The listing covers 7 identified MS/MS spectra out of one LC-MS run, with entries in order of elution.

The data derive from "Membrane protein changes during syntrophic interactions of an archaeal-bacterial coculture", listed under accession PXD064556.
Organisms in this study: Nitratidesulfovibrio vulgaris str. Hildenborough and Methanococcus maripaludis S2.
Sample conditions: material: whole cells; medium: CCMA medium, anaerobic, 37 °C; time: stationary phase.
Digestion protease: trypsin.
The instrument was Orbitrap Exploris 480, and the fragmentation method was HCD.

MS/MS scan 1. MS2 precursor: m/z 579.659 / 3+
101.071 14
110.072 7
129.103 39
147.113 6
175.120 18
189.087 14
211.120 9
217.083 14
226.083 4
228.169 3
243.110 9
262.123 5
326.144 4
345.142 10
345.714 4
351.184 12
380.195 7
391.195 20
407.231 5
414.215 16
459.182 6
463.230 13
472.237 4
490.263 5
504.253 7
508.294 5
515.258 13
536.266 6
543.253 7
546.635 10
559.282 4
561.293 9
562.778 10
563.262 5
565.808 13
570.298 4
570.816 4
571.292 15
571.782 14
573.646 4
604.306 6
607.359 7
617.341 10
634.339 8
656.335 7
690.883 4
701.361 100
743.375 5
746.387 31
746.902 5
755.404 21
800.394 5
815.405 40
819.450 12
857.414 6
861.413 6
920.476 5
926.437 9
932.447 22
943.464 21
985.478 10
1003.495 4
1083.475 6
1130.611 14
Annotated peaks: 129.10: y1-H2O | 755.40: y13++ | 1130.61: y10 | 565.81: y10++ | 819.45: y14++ | 546.64: y14+++ | 634.34: y11++ | 110.07: Imm-H | 607.36: b5 | 147.11: y1 | 920.48: y8 | 559.28: b10-NH3++ | 690.88: y12++ | 345.71: y6++ | 228.17: b2
Rank 1: VKEIHPLDDSKEAKK 0.99
Formula: C76H129N21O25 | Protein match: 2,3-bisphosphoglycerate-independent phosphoglycerate mutase (apgM, Q6LXB3)
Looks chimeric with: ARADELSGGQR (2+), giving 175.12: y1 | 504.25: y5 | 543.25: b5 | 617.34: y6 | 656.34: b6 | 743.38: b7 | 746.39: y7 | 800.39: b8 | 857.41: b9 | 861.41: y8 | 932.45: y9 | 985.48: b10

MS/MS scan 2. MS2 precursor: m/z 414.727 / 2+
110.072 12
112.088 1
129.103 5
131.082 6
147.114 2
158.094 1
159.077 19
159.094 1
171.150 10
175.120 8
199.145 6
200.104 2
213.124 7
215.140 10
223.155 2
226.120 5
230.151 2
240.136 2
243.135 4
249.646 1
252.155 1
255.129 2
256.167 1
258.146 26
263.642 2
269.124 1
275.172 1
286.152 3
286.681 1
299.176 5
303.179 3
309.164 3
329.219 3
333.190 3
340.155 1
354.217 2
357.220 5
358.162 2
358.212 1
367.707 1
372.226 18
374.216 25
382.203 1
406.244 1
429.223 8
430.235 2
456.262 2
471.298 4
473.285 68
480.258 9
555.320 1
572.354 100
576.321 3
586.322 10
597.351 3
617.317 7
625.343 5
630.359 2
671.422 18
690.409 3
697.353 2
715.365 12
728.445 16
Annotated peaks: 258.15: y2-NH3 | 372.23: y3 | 715.37: y6 | 586.32: y5 | 215.14: a2 | 129.10: y1-H2O | 243.14: b2 | 471.30: y4 | 358.16: b3 | 147.11: y1 | 697.35: y6-H2O | 354.22: y3-H2O | 275.17: y2 | 340.16: b3-H2O
Rank 1: LEDVPQK 0.90
Formula: C36H61N9O13 | Protein match: H(2)/formate:CoB-CoM heterodisulfide,ferredoxin reductase subunit A (hdrA, Q6LWL2)

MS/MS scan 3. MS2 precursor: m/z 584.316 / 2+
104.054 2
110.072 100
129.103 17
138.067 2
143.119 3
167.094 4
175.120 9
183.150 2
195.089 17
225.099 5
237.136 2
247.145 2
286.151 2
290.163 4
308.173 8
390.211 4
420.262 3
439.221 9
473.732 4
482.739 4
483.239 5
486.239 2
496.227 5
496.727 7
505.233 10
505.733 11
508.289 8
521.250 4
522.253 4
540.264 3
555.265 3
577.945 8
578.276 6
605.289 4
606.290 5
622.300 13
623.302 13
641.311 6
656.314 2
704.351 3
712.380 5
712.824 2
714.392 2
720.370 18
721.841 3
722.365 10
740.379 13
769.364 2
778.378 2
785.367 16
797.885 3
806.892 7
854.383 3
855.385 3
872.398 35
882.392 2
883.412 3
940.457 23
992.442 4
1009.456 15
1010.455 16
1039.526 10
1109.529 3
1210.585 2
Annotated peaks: 940.46: y8 | 720.37: y6 | 1039.53: y9 | 175.12: y1 | 508.29: y4 | 606.29: y5-NH3
Rank 1: KVGYPDGLYR 0.90
Formula: C54H82N14O15 | Protein match: F420-non-reducing hydrogenase subunit alpha (vhuA, Q6LWL5)
Looks chimeric with: HGIMTTVHSYTMSQR (3+), giving 195.09: b2 | 308.17: b3 | 390.21: y3 | 521.25: y4 | 540.26: b5 | 622.30: y5 | 641.31: b6 | 740.38: b7 | 785.37: y6 | 872.40: y7 | 1009.46: y8

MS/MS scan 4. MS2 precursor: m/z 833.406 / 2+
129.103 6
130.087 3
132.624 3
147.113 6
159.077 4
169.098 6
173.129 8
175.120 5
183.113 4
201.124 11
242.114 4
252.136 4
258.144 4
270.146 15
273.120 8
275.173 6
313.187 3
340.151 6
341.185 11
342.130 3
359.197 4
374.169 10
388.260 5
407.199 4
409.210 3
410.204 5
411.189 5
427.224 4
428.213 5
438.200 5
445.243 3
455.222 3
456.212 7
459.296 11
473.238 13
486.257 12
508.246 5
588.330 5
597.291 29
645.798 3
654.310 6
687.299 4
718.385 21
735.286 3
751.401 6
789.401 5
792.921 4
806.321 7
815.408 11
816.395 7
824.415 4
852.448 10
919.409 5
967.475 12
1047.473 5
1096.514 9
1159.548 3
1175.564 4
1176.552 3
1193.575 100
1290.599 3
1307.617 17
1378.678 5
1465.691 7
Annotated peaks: 1193.58: y10 | 597.29: y10++ | 1307.62: y11 | 270.15: b3-H2O | 473.24: b5 | 967.48: y8 | 341.19: b4-H2O | 459.30: y4 | 201.12: b2 | 852.45: y7 | 374.17: TSAN internal | 1096.51: y9 | 173.13: a2 | 273.12: SAN internal | 456.21: b5-NH3 | 1465.69: y13 | 129.10: y1-H2O | 751.40: y6 | 147.11: y1 | 275.17: y2 | 654.31: y11++ | 588.33: y5 | 388.26: y3 | 359.20: b4 | 258.14: y2-NH3 | 183.11: b2-H2O | 1175.56: y10-H2O | 159.08: SA internal | 1290.60: y11-NH3 | 313.19: ALQ internal | 455.22: b5-H2O | 735.29: PEDTYE internal | 130.09: y1-NH3 | 342.13: PED internal | 1176.55: y10-NH3 | 445.24: a5 | 645.80: y11-NH3++
Rank 1: VTSANPEDTYEALQK 0.99
Formula: C71H112N18O28 | Protein match: Chaperone protein ClpB (clpB, Q72AW6)

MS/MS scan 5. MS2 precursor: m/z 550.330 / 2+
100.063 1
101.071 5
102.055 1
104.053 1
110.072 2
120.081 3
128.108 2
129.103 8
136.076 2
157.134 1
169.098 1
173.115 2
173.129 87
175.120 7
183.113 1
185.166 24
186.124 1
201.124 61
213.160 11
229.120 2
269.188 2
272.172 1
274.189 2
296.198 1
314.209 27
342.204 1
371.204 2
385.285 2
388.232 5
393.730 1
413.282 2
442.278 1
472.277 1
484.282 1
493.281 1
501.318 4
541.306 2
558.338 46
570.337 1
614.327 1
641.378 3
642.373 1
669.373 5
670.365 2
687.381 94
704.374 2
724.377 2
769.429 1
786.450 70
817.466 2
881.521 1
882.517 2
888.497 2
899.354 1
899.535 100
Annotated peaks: 899.54: y8 | 687.38: y6 | 173.13: a2 | 786.45: y7 | 201.12: b2 | 558.34: y5 | 314.21: b3 | 185.17: VL-CO internal | 213.16: VL internal | 175.12: y1 | 669.37: y6-H2O | 388.23: y3 | 501.32: y4 | 413.28: b4 | 371.20: y3-NH3 | 385.29: a4 | 882.52: y8-NH3 | 229.12: VE internal | 541.31: y5-NH3 | 274.19: y2 | 342.20: LVE internal | 296.20: b3-H2O | 102.06: Imm-E | 769.43: y7-NH3 | 183.11: b2-H2O | 393.73: y7++ | 881.52: y8-H2O
Rank 1: TVLVEGLNVR 0.99
Formula: C48H86N14O15 | Protein match: Riboflavin biosynthesis protein (ribF, Q72EW8)

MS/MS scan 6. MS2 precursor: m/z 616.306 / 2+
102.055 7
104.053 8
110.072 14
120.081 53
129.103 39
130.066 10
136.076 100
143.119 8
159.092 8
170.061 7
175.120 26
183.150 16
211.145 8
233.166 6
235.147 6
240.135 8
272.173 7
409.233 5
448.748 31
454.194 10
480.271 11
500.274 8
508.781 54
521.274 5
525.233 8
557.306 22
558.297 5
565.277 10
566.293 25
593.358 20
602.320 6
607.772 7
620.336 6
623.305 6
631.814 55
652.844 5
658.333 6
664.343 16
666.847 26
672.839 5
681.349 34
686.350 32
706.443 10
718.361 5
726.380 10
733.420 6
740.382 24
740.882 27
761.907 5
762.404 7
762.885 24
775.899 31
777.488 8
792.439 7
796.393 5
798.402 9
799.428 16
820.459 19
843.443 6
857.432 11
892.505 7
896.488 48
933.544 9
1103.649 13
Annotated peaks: 136.08: Imm-Y | 896.49: y8 | 686.35: y6 | 448.75: y8++ | 175.12: y1 | 557.31: y5 | 799.43: y7 | 102.06: Imm-E | 521.27: y9-H2O++
Rank 1: DGYPIEGPLDR 0.99
Formula: C54H82N14O19 | Protein match: Hydrogenase, CooL subunit, putative (DVU_2288, Q729R1)

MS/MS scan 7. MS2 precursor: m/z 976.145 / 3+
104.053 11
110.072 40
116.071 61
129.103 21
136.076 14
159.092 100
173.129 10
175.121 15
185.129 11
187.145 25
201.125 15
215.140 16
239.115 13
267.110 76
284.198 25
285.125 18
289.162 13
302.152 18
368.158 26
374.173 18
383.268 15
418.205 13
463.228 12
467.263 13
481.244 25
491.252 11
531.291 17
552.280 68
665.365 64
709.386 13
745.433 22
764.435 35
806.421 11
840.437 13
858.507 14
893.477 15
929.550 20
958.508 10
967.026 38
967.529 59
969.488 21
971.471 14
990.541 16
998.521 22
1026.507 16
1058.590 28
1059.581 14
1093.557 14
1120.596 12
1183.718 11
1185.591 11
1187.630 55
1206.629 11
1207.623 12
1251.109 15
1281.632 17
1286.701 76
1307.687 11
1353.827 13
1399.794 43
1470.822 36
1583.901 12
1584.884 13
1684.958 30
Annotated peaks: 159.09: Imm-W | 116.07: y1 | 187.15: a2 | 998.52: a8 | 969.49: b7 | 302.15: y2 | 1281.63: b11 | 215.14: b2 | 1026.51: b8 | 136.08: Imm-Y | 806.42: b6 | 104.05: Imm-M
Rank 1: TIYNKWYGPGTPFEMPLAGQIEMWP 0.90
Formula: C139H196N30O36S2 | Protein match: Amino acid ABC transporter, amino acid-binding protein (DVU_0752, Q72E27)
Looks chimeric with: HETLAIVEEALTIIENR (2+), giving 175.12: y1 | 267.11: b2 | 289.16: y2 | 368.16: b3 | 418.21: y3 | 481.24: b4 | 531.29: y4 | 552.28: b5 | 665.37: b6 | 764.44: b7 | 858.51: y7 | 893.48: b8 | 929.55: y8 | 1058.59: y9 | 1093.56: b10 | 1187.63: y10 | 1286.70: y11 | 1307.69: b12 | 1399.79: y12 | 1470.82: y13 | 1583.90: y14 | 1684.96: y15